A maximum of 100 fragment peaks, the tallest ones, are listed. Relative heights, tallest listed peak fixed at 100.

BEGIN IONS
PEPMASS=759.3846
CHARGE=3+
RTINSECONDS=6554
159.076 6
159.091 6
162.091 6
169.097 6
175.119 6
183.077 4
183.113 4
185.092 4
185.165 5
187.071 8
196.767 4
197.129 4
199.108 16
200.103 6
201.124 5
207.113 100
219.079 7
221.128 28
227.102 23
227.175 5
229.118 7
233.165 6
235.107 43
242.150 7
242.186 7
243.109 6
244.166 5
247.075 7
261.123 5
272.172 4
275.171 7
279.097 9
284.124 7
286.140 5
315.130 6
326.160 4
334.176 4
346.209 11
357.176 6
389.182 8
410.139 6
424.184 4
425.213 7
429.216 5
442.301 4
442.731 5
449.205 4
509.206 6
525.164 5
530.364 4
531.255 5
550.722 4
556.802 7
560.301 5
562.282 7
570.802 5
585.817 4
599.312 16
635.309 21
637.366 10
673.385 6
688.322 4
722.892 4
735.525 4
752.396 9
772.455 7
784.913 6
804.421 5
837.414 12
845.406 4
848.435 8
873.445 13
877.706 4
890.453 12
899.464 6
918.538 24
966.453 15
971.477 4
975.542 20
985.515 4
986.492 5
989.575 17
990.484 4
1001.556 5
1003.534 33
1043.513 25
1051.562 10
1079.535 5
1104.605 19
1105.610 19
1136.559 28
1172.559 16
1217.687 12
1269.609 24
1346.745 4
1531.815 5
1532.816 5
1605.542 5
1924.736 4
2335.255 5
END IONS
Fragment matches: W immonium at 159.091, y2-NH3+ at 201.124, y3+ at 275.171, b2-NH3+ at 326.160, y4+ at 346.209, y6+ at 562.282, b9++ at 570.802, b10++ at 599.312, y16-H2O++ at 784.913, y9+ at 837.414, b7+ at 890.453, y10+ at 966.453, a8+ at 975.542, b8+ at 1003.534, y11+ at 1079.535, y12+ at 1136.559
What it could be:
- WRYPSLSLHGIEGAFSEAGAK, fairly high, 90%
Protein match: Cytosolic non-specific dipeptidase (cndp2, A0A8C4GQR2); Protein positions: 329-349

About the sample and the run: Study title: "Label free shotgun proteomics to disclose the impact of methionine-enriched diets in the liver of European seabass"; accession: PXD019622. The analysed material came from Dicentrarchus labrax. Experimental condition: material: liver; time: 85 days of feeding. For digestion, trypsin was used. Mass spectrometer: Q Exactive.